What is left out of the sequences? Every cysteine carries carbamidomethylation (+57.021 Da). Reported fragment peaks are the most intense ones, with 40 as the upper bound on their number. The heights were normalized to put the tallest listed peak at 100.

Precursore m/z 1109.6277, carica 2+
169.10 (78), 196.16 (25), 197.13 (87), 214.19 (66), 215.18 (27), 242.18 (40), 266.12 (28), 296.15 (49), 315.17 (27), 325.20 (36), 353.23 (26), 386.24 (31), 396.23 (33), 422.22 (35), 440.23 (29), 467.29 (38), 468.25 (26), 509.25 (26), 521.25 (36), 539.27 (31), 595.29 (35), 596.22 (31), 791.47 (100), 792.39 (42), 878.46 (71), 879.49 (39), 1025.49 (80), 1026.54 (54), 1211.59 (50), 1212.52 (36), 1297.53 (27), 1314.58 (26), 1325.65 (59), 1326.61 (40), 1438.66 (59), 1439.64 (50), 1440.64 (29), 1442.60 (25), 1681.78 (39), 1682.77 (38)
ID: QIPVVGSVLNWFSPVQALQK(+8.01) (prob. 98%)
Mass error: +0.3 ppm; Explained intensity: 60%; Bonds covered: 11 of 19; Source protein: Pyridoxal-dependent decarboxylase domain-containing protein 1 (PDXDC1, Q6P996); Precursor neutral mass: 2217.241 Da; Order taken from the database: Q1-I2, P3-V5, G6-V8, P14-V15, L18-K20
Assigned peaks:
  396.23 y3+
  467.29 y4+
  595.29 y5+
  791.47 y7+
  878.46 y8+
  1025.49 y9+
  1211.59 y10+
  1325.65 y11+
  1438.66 y12+
  1681.78 y15+
  242.18 b2+
  266.12 y2-NH3+
  214.19 a2+
  509.25 a5+
  792.39 y7+ iso1
  879.49 y8+ iso1
  1026.54 y9+ iso1
  1212.52 y10+ iso1
  1326.61 y11+ iso1
  1439.64 y12+ iso1
  1682.77 y15+ iso1

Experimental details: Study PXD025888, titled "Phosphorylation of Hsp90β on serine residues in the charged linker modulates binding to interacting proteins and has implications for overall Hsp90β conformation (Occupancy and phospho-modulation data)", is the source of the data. Biological source: Homo sapiens. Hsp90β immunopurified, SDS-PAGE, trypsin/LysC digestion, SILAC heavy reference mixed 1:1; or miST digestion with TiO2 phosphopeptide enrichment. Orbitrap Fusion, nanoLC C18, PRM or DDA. The experiment used Orbitrap Fusion as its mass spectrometer. The fragment scans are low resolution (about ±0.5 m/z).